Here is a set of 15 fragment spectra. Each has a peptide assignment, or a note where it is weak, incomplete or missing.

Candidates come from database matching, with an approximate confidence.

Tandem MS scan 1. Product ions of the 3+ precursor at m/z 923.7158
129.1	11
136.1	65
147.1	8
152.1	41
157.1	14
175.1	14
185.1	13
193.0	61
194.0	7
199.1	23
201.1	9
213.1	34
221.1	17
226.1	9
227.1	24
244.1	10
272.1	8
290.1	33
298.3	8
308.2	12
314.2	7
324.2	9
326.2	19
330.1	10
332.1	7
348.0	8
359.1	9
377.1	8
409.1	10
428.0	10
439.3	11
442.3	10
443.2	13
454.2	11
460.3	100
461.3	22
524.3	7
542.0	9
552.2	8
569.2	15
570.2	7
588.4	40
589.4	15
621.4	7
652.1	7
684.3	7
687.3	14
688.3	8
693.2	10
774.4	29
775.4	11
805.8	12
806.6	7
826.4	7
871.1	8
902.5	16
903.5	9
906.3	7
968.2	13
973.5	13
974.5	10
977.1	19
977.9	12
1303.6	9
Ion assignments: nothing assigned
Likeliest peptide: none found

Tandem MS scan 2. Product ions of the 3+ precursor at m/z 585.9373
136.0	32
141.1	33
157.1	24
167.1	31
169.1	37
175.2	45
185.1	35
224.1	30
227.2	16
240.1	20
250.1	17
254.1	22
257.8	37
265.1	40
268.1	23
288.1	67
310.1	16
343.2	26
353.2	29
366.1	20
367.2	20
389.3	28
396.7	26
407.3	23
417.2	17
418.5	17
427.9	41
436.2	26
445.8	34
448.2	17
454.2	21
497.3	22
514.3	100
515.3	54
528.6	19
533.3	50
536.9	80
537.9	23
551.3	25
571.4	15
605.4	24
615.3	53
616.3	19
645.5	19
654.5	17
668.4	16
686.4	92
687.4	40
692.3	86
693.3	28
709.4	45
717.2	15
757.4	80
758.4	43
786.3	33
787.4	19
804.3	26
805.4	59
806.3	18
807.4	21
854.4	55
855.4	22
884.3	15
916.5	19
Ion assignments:
175.2  y(1) +R
288.1  y(2) +I
417.2  y(3) +E
514.3  y(4) +P
257.8  y(4)(2+)
615.3  y(5) +T
686.4  y(6) +A
757.4  y(7) +A
854.4  y(8) +P
427.9  y(8)(2+)
654.5  y(13)(2+)
786.3  y(15)(2+) +S(+79.97)P
185.1  b(2) +SP
571.4  b(12)(2+)
497.3  y(4)-NH3
668.4  y(6)-H2O
645.5  y(13)-H2O(2+)
167.1  b(2)-H2O
254.1  b(3)-H3PO4
448.2  b(5)-H3PO4
884.3  b(9)-H2O
157.1  a(2) or y(1)-H2O
616.3  y(5) 13C
687.4  y(6) 13C
758.4  y(7) 13C
855.4  y(8) 13C
Likeliest peptide: SPS(+79.97)PPPDGSPAATPEIR
Confidence: 75%
Alternative assignments: S(+79.97)PSPPPDGSPAATPEIR (confidence 20%); SPSPPPDGS(+79.97)PAATPEIR (confidence 5%)

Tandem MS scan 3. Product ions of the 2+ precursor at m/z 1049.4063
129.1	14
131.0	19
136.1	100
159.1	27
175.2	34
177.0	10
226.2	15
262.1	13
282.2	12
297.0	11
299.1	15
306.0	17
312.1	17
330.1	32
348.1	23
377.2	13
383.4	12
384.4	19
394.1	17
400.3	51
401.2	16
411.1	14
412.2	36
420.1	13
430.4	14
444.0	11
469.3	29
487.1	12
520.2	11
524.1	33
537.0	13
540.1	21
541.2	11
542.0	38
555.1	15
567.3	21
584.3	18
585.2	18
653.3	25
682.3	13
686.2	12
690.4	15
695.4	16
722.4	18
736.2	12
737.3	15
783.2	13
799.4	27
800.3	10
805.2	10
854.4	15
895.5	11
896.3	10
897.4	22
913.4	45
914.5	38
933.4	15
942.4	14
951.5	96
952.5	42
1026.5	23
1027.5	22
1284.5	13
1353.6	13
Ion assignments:
175.2  y(1) +R
400.3  y(3) +PK
567.3  y(4) +S(+79.97)
682.3  y(5) +D
897.4  y(7) +SQ
159.1  b(2) +SA
469.3  y(4)-H3PO4
584.3  y(5)-H3PO4
799.4  y(7)-H3PO4
1026.5  y(9)-H3PO4
1284.5  y(11)-H3PO4
131.0  a(2)
913.4  y(8)-H3PO4 or b(17)-H3PO4(2+)
401.2  y(3) 13C
800.3  y(7)-H3PO4 13C
Likeliest peptide: SASS(+79.97)DTSEELNSQDS(+79.97)PKR
Confidence: 40%
Alternative assignments: SAS(+79.97)SDTSEELNSQDS(+79.97)PKR (confidence 40%); S(+79.97)ASSDTSEELNSQDS(+79.97)PKR (confidence 10%)

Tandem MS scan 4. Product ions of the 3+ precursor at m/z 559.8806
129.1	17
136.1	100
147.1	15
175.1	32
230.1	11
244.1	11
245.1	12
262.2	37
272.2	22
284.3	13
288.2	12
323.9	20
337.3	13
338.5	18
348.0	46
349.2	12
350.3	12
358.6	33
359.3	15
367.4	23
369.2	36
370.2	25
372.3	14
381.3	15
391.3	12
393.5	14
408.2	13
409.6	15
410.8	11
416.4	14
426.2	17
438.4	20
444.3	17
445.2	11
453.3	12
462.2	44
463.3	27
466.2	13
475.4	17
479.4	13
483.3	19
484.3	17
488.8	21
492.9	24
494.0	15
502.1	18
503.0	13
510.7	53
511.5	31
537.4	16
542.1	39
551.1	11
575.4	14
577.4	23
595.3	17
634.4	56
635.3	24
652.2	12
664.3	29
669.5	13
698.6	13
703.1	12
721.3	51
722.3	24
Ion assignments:
175.1  y(1) +R
262.2  y(2) +S
391.3  y(3) +E
462.2  y(4) +A
577.4  y(5) +D
634.4  y(6) +G
721.3  y(7) +S
409.6  y(8)(2+) +P
479.4  b(8)(2+)
244.1  y(2)-H2O
245.1  y(2)-NH3
595.3  b(6)-H3PO4 or b(12)-H3PO4(2+)
635.3  y(6) 13C
722.3  y(7) 13C
Likeliest peptide: S(+79.97)GSRPQS(+79.97)PSGDAESR
Confidence: 50%
Alternative assignments: SGS(+79.97)RPQS(+79.97)PSGDAESR (confidence 45%)

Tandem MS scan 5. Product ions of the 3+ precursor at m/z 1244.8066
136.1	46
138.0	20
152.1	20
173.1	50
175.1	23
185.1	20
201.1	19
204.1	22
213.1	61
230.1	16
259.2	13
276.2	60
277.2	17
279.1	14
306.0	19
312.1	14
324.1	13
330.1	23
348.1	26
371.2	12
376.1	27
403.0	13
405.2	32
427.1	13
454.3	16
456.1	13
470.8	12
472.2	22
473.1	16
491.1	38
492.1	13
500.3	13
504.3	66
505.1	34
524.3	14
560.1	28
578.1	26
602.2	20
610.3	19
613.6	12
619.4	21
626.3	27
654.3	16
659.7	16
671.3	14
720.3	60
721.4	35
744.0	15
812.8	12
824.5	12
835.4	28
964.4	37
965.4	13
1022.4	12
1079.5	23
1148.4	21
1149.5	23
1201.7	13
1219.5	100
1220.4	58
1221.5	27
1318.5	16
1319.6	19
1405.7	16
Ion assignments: nothing assigned
Likeliest peptide: unassigned

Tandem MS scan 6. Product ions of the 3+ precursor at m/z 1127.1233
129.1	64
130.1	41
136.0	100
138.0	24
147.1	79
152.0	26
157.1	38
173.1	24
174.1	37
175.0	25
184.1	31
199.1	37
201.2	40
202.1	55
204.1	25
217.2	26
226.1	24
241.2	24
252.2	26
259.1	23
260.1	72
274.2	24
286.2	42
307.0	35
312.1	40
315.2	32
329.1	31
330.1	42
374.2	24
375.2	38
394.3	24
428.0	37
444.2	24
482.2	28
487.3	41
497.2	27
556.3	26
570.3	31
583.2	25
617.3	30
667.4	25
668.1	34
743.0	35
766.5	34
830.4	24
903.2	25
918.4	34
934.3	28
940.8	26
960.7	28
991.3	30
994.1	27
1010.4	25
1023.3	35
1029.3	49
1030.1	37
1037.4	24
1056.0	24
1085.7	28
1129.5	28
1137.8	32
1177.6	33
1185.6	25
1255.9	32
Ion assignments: nothing assigned
Likeliest peptide: unknown

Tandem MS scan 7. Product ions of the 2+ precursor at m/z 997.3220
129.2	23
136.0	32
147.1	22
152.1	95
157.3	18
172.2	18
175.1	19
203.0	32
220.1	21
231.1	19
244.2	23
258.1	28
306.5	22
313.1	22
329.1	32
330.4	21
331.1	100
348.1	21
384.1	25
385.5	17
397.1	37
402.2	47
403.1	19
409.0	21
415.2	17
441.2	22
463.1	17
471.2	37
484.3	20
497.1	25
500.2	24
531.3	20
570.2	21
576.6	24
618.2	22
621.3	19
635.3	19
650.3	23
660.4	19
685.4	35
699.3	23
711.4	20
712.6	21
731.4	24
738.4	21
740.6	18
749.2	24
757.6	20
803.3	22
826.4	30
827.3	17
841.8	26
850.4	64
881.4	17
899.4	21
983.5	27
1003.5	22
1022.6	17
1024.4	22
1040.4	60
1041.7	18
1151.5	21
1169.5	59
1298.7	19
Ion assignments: nothing assigned
Likeliest peptide: no confident match

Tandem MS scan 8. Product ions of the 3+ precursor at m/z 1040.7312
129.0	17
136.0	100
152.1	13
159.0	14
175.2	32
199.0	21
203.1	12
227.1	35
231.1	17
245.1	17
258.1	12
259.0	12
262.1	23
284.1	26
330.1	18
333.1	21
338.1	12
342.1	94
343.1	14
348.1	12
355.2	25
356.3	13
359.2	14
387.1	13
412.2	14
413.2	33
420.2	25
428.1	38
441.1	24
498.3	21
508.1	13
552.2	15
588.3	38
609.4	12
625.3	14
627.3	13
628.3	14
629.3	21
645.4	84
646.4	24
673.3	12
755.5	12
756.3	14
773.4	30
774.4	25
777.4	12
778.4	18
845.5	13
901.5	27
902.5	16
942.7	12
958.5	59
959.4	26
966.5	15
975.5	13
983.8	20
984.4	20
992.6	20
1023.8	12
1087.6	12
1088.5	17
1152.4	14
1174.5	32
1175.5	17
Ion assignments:
175.2  y(1) +R
262.1  y(2) +S
333.1  y(3) +A
420.2  y(4) +S
588.3  y(6) +PA
645.4  y(7) +G
773.4  y(8) +Q
901.5  y(10) +GA
958.5  y(11) +G
1087.6  y(12) +E
1174.5  y(13) +S
259.0  b(2) +EE
756.3  b(7)
984.4  y(21)-H3PO4(2+)
338.1  b(3)-H2O
755.5  b(15)-H3PO4(2+)
231.1  a(2)
646.4  y(7) 13C
902.5  y(10) 13C
959.4  y(11) 13C
1175.5  y(13) 13C
Likeliest peptide: EEPEDVGMAPGEAS(+79.97)QGS(+79.97)DSEGGAQGPASASR
Confidence: 60%
Alternative assignments: EEPEDVGMAPGEASQGS(+79.97)DS(+79.97)EGGAQGPASASR (confidence 30%); EEPEDVGMAPGEAS(+79.97)QGSDS(+79.97)EGGAQGPASASR (confidence 10%)

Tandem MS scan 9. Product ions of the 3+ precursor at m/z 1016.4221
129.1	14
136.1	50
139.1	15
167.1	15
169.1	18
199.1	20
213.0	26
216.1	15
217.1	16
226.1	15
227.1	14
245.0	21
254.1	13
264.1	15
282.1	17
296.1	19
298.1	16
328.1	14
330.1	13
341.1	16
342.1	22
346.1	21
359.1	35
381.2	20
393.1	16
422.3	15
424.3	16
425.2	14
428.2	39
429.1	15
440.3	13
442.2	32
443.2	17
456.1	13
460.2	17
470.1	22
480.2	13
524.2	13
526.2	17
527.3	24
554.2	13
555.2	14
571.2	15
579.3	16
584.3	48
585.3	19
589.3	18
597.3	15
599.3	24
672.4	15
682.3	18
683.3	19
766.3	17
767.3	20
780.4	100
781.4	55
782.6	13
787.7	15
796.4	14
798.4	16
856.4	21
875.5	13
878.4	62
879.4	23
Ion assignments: nothing assigned
Likeliest peptide: unassigned

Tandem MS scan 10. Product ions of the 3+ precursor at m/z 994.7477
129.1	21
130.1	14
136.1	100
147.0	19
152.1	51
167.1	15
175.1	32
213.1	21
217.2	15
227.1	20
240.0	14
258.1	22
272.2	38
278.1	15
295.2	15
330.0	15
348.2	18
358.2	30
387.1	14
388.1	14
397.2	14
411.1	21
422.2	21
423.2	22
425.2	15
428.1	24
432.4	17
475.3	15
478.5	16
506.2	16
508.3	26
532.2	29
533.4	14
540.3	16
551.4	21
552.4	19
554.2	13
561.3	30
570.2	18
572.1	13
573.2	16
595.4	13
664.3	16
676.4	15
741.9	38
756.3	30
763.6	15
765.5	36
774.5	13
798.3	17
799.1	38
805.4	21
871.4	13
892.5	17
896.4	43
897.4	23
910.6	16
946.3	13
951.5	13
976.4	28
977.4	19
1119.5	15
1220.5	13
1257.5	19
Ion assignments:
175.1  y(1) +R
432.4  y(4) +GSL
561.3  y(5) +E
676.4  y(6) +D
805.4  y(7) +E
272.2  b(3) +SAL
508.3  b(5) +VH
595.4  b(6) +S
506.2  b(10)(2+)
358.2  y(3)-NH3
1119.5  y(11)-H3PO4
1220.5  y(12)-H3PO4
664.3  b(7)-H2O
765.5  y(15)-H3PO4(2+) or y(14)(2+)
892.5  y(8) or b(9)-H2O
1257.5  y(23)-H3PO4(2+) or b(12)-H3PO4
136.1  Imm-Y
Likeliest peptide: SALVHSSVETYT(+79.97)PPDTSS(+79.97)ASEDEGSLR
Confidence: 25%
Alternative assignments: SALVHSSVETYT(+79.97)PPDTS(+79.97)SASEDEGSLR (confidence 10%); SALVHSS(+79.97)VETYTPPDTSS(+79.97)ASEDEGSLR (confidence 10%); SALVHSSVET(+79.97)YTPPDTSS(+79.97)ASEDEGSLR (confidence 10%)

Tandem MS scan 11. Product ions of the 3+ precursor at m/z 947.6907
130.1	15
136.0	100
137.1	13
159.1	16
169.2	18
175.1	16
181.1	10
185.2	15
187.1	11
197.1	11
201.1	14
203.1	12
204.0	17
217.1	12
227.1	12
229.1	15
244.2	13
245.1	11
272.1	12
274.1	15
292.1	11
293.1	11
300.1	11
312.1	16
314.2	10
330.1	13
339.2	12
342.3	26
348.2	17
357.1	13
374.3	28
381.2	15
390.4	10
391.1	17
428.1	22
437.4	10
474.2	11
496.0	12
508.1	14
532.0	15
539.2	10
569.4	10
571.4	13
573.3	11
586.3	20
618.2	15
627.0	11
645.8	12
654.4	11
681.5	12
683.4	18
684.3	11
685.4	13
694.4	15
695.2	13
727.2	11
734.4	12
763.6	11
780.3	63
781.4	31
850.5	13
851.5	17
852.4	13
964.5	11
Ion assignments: nothing assigned
Likeliest peptide: unassigned

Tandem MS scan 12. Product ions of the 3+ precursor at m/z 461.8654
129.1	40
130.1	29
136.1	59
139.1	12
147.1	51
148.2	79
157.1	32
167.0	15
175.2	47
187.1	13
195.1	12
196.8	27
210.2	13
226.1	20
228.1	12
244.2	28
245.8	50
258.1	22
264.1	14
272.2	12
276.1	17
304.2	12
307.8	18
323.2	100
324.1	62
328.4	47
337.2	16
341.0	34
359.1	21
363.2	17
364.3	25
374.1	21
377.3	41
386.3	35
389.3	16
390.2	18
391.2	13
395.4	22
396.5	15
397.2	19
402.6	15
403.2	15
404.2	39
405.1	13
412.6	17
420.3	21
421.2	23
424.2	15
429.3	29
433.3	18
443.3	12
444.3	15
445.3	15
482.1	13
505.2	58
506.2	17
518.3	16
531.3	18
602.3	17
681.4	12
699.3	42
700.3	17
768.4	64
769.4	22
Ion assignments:
175.2  y(1) +R
404.2  y(3) +TQ
505.2  y(4) +T
602.3  y(5) +P
421.2  b(3) +RS(+79.97)P
518.3  b(4) +P
157.1  y(1)-H2O
226.1  b(2)-H3PO4
323.2  b(3)-H3PO4
403.2  b(3)-H2O
420.3  b(4)-H3PO4
129.1  a(1)
429.3  precursor-H3PO4(3+)
405.1  y(3) 13C
506.2  y(4) 13C
Likeliest peptide: RS(+79.97)PPPS(+79.97)PTTQR
Confidence: 98%

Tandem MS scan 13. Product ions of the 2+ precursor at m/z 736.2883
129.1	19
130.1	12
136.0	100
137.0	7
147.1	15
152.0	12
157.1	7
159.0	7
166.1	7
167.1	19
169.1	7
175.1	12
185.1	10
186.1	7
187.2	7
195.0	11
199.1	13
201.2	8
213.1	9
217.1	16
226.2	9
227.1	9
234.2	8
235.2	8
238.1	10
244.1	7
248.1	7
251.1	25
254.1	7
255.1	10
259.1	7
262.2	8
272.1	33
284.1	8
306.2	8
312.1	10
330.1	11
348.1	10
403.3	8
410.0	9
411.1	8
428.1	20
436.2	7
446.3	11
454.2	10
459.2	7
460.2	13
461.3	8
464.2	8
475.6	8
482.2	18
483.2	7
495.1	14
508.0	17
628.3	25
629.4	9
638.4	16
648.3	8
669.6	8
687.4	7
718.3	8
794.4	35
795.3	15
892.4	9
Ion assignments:
175.1  y(1) +R
272.1  y(2) +P
403.3  y(3) +M
628.3  y(5) +PQ
795.3  y(6) +S(+79.97)
892.4  y(7) +P
217.1  b(2) +TD
483.2  b(4) +VS(+79.97)
157.1  y(1)-H2O
254.1  y(2)-H2O
255.1  y(2)-NH3
794.4  y(7)-H3PO4
199.1  b(2)-H2O
482.2  b(5)-H3PO4
629.4  y(5) 13C
Likeliest peptide: TDVS(+79.97)PPS(+79.97)PQMPR
Confidence: 98%

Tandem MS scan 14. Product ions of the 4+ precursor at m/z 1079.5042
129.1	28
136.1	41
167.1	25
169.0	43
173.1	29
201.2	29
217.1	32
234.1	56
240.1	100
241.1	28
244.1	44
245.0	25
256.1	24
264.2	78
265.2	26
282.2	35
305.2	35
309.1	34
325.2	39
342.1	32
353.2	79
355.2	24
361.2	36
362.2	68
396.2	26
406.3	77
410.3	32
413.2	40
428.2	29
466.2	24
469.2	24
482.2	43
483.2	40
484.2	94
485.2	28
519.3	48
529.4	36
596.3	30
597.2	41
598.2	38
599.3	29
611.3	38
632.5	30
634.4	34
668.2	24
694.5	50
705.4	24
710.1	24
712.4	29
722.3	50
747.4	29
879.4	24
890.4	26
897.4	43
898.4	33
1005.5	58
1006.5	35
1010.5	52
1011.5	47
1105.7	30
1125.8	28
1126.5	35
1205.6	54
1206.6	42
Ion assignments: nothing assigned
Likeliest peptide: unassigned

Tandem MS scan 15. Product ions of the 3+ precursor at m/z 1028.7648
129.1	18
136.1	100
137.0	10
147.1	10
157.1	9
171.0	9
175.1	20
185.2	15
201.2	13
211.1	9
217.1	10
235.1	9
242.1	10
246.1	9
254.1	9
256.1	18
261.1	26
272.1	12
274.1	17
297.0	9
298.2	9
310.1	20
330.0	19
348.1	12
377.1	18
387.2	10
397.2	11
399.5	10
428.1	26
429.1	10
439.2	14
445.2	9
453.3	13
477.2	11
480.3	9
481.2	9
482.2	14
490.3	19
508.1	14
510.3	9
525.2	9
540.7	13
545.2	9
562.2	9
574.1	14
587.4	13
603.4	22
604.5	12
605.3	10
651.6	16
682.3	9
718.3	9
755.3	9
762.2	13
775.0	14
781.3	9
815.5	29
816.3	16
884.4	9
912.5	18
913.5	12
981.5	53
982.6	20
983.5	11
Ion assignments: nothing assigned
Likeliest peptide: not identified

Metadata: Sample organism: Mus musculus. Mass spectrometer used: Orbitrap Fusion Lumos. Fragment tolerance: 0.5 m/z.